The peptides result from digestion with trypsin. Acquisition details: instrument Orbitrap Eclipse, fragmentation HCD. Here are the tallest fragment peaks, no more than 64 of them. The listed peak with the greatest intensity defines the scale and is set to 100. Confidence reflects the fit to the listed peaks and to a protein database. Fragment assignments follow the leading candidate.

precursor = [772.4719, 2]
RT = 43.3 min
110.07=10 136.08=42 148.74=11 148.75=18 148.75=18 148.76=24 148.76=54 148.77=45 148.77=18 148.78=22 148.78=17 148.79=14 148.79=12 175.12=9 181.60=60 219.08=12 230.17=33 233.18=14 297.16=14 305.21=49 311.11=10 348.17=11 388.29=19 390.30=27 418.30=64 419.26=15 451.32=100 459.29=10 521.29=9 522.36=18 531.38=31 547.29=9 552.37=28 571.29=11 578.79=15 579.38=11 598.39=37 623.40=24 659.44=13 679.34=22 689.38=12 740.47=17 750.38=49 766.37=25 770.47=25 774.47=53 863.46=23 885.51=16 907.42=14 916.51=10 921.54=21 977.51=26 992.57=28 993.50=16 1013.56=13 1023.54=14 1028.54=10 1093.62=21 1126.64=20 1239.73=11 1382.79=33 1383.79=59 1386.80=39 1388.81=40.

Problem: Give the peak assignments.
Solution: y1 at 451.32, y2 at 552.37, y3 at 623.40, y4 at 770.47, y5 at 885.51, y6 at 1013.56, y7 at 1126.64, b1 at 418.30, b2 at 531.38, b3 at 659.44, b4 at 774.47, b5 at 921.54, b6 at 992.57, b7 at 1093.62, a1 at 390.30, tag ion at 305.21

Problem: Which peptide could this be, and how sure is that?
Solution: [+304.2071]-LIQDFATK[+304.2071]
How sure: high

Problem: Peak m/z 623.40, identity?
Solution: m/z: 623.40 | Ion: y3 | Description: the last 3 residues (ATK), charge 1+

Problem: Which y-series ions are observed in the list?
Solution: y1, y2, y3, y4, y5, y6 and y7.

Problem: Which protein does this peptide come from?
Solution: Isoleucine--tRNA ligase, mitochondrial (Iars2, Q8BIJ6), residues 762 to 769.